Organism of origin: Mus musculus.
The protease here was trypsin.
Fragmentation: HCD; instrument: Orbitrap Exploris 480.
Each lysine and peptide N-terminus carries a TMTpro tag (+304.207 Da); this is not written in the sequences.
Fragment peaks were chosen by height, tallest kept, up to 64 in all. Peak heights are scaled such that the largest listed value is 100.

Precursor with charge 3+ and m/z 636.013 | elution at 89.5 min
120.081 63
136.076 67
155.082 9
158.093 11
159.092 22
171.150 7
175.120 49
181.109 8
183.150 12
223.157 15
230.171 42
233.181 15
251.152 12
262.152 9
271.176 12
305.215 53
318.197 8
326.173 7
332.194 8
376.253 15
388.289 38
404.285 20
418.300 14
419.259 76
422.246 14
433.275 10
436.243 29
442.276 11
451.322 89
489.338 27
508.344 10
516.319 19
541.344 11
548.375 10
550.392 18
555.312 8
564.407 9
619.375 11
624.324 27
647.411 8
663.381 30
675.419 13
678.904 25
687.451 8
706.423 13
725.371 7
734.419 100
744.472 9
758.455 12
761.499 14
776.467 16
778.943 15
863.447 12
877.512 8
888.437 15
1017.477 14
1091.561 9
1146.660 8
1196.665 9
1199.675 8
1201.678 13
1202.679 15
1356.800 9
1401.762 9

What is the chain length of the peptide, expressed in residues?
13 amino acid residues.

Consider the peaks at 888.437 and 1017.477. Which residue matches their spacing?
The two peaks differ by 129.040; this matches glutamate (E), residue mass 129.043.

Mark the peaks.
imm. Y (136.076), tag ion (305.215), y1 (175.120), b2 (489.338), y5 (624.324), imm. W (159.092), b4 (776.467), b1 (376.253), y7 (888.437), y8 (1017.477), b3 (675.419), b4-H2O (758.455), y1-NH3 (158.093), y2 (262.152), y6 (725.371)

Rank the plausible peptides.
ALWTLEYTPQHSR
Reliability: 99%
Competing matches: none

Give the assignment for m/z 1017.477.
m/z 1017.477 represents y8, namely the last 8 residues (EYTPQHSR), charge 1+.

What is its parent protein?
ubiquitinyl hydrolase 1 (Usp31, E9Q6Y8), residues 191 to 203.